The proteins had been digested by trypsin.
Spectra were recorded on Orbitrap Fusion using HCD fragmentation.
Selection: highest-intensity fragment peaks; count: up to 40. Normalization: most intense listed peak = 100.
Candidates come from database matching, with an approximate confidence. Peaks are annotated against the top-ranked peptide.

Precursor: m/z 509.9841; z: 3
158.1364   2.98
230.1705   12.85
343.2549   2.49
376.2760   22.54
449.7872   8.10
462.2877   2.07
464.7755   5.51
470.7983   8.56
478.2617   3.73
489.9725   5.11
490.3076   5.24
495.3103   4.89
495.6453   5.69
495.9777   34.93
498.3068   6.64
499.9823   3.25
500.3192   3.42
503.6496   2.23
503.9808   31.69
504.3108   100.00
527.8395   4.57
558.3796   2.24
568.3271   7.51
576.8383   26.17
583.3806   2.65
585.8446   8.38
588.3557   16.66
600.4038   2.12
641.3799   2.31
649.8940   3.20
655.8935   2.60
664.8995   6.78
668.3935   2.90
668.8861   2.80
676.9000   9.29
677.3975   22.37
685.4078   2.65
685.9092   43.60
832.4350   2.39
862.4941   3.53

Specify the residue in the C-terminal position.
K (lysine).

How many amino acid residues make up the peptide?
Its length is 9 residues.

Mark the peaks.
precursor-NH3+++ 504.3108 | precursor-H2O+++ 503.9808 | b8++ 576.8383 | y1 376.2760 | y3 588.3557 | whole tag 230.1705 | b6++ 470.7983 | b8-NH3++ 568.3271 | y6++ 464.7755 | b3-NH3 583.3806 | b1 343.2549 | b3 600.4038 | b6-NH3++ 462.2877

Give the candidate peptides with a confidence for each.
(tmt)-LTRPSRPDK(tmt) 95%

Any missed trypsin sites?
None present.